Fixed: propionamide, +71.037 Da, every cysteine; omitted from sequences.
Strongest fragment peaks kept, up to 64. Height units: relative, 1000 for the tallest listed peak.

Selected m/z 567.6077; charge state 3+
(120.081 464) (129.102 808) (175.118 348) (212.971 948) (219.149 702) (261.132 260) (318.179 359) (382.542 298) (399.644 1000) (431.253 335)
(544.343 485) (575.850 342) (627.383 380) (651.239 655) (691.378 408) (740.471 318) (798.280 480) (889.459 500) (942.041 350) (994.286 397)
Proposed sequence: [Gln->pyro-Glu]-QHSNSNM[Oxidation]VIM[Oxidation]LIGNK, probability 0.90
Share of listed intensity explained: 47% | Bond coverage: 5 of 14 | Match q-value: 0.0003 | Residues whose order the peaks leave open: Q1-N6, V8-I9, G13-K15
Annotation:
b7²⁺: 399.64
y1-H2O: 129.10
b6: 651.24
y5: 544.34
b7: 798.28
y6: 691.38
y6-CH4SO: 627.38
y3: 318.18

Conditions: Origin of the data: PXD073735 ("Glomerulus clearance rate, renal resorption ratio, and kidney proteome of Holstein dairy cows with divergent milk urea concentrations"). Taxon: Bos taurus. Protease: trypsin. Source instrument: Q Exactive HF.